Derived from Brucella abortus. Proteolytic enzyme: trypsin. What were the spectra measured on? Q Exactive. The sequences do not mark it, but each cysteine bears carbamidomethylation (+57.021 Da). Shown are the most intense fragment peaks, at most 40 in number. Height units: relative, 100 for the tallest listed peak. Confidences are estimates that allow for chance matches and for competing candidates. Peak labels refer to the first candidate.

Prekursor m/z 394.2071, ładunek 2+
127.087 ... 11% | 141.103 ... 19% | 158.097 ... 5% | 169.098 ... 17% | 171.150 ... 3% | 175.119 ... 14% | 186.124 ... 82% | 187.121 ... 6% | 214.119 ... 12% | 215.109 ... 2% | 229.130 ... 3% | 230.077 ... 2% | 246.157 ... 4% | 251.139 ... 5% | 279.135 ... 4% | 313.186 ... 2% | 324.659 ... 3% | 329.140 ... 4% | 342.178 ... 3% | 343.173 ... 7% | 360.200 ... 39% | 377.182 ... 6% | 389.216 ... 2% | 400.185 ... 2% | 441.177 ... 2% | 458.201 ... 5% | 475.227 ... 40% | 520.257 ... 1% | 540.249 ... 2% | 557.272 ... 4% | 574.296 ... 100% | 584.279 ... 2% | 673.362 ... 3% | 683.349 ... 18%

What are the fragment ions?
175.119 -> y1; 186.124 -> a2; 214.119 -> b2; 229.130 -> y2-NH3; 230.077 -> int DN; 246.157 -> y2; 279.135 -> y5-NH3++; 313.186 -> b3; 343.173 -> y3-NH3; 360.200 -> y3; 400.185 -> int VDNA; 458.201 -> y4-NH3; 475.227 -> y4; 557.272 -> y5-NH3; 574.296 -> y5; 673.362 -> y6

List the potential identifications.
1) NVVDNAR (prob. 99%)

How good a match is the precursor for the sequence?
The calculated m/z comes out at 394.2065, for an error of +1.6 ppm.

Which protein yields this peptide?
Serine hydroxymethyltransferase (glyA, Q57DY5), residues 301 to 307.

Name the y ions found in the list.
y1, y2, y3, y4, y5 and y6.